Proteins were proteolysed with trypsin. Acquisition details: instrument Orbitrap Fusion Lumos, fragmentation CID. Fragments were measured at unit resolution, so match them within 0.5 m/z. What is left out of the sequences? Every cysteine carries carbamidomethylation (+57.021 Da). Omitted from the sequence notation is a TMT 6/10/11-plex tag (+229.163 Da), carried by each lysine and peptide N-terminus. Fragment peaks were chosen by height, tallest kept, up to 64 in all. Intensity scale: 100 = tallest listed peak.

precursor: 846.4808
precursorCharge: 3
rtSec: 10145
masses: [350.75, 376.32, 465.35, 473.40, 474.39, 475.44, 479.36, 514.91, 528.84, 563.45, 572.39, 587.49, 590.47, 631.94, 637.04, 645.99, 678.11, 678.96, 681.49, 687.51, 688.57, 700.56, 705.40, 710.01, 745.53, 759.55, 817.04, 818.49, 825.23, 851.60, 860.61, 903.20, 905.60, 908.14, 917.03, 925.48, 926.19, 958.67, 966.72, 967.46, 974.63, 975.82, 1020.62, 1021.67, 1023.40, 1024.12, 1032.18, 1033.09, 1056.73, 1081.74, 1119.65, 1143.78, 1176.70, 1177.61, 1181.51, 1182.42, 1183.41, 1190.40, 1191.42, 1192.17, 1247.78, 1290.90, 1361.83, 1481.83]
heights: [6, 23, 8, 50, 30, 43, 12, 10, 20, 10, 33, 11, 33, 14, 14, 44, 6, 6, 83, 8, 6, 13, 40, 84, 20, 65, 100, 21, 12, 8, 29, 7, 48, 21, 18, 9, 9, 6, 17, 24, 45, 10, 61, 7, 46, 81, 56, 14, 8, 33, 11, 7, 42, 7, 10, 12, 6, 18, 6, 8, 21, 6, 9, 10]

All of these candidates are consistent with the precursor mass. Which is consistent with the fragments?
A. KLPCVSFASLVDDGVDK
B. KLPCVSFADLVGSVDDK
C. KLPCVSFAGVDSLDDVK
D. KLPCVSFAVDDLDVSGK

C, i.e. KLPCVSFAGVDSLDDVK.

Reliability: 99%
Marked peaks:
b2^2 350.75
y1 376.32
y2 475.44
b4^2 479.36
b5^2 528.84
b6^2 or y3-H2O 572.39
b1 587.49
y3 590.47
b7^2 645.99
b8^2 681.49
y4-H2O 687.51
b2 700.56
y4 705.40
b9^2 710.01
b10^2 759.55
b11^2 817.04
y5 818.49
b12-H2O^2 851.60
b12^2 860.61
y6 905.60
b13-H2O^2 908.14
b13^2 917.03
b14^2 974.63
y7 1020.62
y7 iso1 1021.67
b15^2 1032.18
b5 1056.73
b16^2 1081.74
y8 1119.65
b6 1143.78
y9 1176.70
y9 iso1 1177.61
y10 1247.78
b7 1290.90
b8 1361.83
y12 1481.83